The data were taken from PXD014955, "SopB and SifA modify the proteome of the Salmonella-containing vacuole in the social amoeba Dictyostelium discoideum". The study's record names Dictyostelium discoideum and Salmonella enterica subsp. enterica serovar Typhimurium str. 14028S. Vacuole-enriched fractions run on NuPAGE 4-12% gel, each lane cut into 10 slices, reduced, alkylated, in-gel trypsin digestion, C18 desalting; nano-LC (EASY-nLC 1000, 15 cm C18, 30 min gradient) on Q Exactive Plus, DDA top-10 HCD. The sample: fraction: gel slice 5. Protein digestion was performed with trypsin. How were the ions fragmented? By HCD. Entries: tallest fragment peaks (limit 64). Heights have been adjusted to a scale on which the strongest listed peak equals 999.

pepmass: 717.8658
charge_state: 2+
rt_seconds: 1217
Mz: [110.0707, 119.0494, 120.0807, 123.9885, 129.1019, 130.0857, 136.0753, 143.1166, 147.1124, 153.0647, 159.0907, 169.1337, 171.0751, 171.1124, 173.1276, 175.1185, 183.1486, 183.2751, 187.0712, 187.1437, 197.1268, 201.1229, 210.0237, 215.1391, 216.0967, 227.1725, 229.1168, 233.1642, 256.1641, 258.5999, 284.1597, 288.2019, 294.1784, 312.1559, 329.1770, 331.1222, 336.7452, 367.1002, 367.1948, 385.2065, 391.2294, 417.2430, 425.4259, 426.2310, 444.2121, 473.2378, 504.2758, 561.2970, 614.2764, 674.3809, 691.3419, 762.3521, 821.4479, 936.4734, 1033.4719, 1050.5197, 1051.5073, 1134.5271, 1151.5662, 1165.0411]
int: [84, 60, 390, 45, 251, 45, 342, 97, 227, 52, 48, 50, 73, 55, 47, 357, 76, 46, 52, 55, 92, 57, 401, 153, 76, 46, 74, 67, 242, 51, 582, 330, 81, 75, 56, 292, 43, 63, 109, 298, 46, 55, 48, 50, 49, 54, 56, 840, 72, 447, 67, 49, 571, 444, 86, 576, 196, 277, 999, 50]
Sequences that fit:
- [+27.9949]-AAITNDFIGSELR, 0.90
Modified residues: formylation on the N-terminus | Chemical formula: C62H99N17O22 | Calculated mass: 1433.7151 Da | Precursor error: +1.4 ppm | Bonds covered: 11 of 12 | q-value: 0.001 | Protein: Mitochondrial-processing peptidase subunit beta (mppB, Q4W6B5) | Measured neutral mass: 1433.717 Da
Annotated peaks: y10 1151.5662, y5 561.2970, b3 284.1597, y9 1050.5197, y7 821.4479, y6 674.3809, y8 936.4734, imm F 120.0807, y1 175.1185, y2 288.2019, b4 385.2065, int TND 331.1222, a3 256.1641, int IT 215.1391, b4-H2O 367.1948, int IG-CO 143.1166, int IT-H2O 197.1268, int TN 216.0967, b2 171.0751, b6 614.2764, y6-NH3^2+ 329.1770, y4 504.2758, int IG 171.1124, y3 417.2430, int IT-CO 187.1437, b2-H2O 153.0647